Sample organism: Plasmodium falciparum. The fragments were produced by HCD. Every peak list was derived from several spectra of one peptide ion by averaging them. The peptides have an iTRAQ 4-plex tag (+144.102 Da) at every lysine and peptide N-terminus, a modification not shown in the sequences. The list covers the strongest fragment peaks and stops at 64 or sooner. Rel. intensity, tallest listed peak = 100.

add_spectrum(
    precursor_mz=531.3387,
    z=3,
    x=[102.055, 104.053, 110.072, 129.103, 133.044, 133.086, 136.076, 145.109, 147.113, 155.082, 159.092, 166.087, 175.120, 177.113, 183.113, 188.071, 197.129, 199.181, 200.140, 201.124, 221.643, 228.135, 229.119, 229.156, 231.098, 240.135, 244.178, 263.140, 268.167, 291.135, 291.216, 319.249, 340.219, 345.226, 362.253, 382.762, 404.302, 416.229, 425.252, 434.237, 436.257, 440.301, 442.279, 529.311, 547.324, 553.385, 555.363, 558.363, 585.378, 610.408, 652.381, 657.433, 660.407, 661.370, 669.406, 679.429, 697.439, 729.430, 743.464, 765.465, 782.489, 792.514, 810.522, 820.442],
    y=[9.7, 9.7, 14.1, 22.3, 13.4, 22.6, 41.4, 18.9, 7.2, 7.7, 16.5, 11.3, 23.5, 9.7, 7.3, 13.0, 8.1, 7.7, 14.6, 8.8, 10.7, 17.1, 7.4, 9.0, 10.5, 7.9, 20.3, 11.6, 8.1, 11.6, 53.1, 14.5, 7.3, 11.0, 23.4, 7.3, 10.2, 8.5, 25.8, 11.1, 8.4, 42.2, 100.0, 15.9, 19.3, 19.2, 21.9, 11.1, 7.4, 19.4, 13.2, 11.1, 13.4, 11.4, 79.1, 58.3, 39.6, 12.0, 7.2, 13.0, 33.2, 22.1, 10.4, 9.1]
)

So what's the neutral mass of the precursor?
(m/z − 1.00728) × 3 = 1590.994 Da.

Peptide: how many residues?
14 residues long.

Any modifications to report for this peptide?
No modification to report.

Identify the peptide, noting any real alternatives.
VPVLGSLLNLPGIR [0.99]

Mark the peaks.
175.120 -> y1, 345.226 -> y3, 442.279 -> y4, 221.643 -> y4^2+, 555.363 -> y5, 669.406 -> y6, 782.489 -> y7, 244.178 -> b1, 440.301 -> b3, 553.385 -> b4, 610.408 -> b5, 697.439 -> b6, 810.522 -> b7, 425.252 -> y4-NH3, 652.381 -> y6-NH3, 765.465 -> y7-NH3, 679.429 -> b6-H2O, 792.514 -> b7-H2O, 155.082 -> PG internal, 183.113 -> SL-H2O internal, 197.129 -> PV internal, 200.140 -> LN-CO internal, 201.124 -> SL internal, 228.135 -> LN internal, 268.167 -> LPG internal, 145.109 -> tag ion

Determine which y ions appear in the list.
y1, y3, y4, y5, y6 and y7.